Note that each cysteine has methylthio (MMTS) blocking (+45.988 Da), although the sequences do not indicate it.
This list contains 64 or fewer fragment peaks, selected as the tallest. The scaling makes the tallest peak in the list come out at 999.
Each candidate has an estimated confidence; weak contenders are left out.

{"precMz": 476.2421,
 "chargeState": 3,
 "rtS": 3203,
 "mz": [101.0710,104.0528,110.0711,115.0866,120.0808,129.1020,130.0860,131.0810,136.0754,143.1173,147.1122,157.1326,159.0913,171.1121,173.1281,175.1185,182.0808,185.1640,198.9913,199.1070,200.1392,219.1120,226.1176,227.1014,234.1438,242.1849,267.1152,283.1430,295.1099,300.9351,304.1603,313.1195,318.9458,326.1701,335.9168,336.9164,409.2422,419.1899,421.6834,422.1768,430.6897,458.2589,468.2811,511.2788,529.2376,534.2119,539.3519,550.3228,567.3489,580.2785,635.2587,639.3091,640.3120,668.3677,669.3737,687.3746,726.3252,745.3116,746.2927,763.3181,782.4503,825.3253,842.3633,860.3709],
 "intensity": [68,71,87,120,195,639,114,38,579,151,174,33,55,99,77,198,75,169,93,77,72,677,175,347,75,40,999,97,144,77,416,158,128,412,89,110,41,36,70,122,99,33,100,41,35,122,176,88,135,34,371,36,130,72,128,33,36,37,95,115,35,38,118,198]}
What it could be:
1. KIPEVPQTDDER (prob. 0.99)
Modified residues: none
Mass error: -3.9 ppm
Share of listed intensity explained: 31%
Bond coverage: 9 of 11
Source protein: Oligomycin resistance ATP-dependent permease YOR1 (YOR1, P53049)
Residues: 94-105
Species: Saccharomyces cerevisiae
Order not fixed by the main ion series: K1-I2, P3-E4
Ion assignments:
101.0710	Imm-Q
175.1185	y1
242.1849	b2
304.1603	y2
326.1701	PEV internal
419.1899	y3
421.6834	y7-18^2+
422.1768	y7-17^2+
430.6897	y7^2+
468.2811	b4
534.2119	y4
539.3519	a5
550.3228	b5-17
567.3489	b5
635.2587	y5
745.3116	y6-18
746.2927	y6-17
763.3181	y6
842.3633	y7-18
860.3709	y7

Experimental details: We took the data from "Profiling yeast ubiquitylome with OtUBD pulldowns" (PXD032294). The sample was taken from Saccharomyces cerevisiae. Sample details: material: whole cell lysate, affinity pulldown eluate; medium: YPD; time: mid-exponential phase. enzyme=trypsin. Mass spectrometer: Q Exactive.